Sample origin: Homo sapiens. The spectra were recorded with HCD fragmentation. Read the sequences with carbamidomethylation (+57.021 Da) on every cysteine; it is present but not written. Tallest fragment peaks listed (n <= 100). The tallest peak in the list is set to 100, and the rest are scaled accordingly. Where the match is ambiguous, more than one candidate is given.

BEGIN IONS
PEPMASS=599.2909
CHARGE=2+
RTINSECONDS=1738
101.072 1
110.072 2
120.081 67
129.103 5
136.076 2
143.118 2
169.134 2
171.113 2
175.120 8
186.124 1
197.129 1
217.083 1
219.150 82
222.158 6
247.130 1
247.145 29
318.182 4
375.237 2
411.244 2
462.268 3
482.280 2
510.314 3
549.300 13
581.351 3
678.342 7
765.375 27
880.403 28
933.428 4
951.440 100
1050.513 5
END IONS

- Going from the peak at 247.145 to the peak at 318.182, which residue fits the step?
  A residue mass of 71.037, that of alanine (A), matches the observed gap of 71.037.

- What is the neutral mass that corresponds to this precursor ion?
  Neutral mass: 1196.567 Da; formula: (m/z − 1.00728) × 2.

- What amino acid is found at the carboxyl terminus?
  Arginine (R)

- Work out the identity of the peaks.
  120.081  immonium F
143.118  internal VA-CO
171.113  internal VA
175.120  y1
217.083  internal SE
219.150  a2
247.145  b2
318.182  b3
375.237  y3
462.268  y4
549.300  y5
678.342  y6
765.375  y7
880.403  y8
933.428  y9-H2O
951.440  y9
1050.513  y10

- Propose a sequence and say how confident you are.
  FVADSESSTVR
Match confidence: 99%

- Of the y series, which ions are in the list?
  y1, y3, y4, y5, y6, y7, y8, y9 and y10.

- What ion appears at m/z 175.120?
  The ion at m/z 175.120 is y1, corresponding to the last residue (R), charge 1+.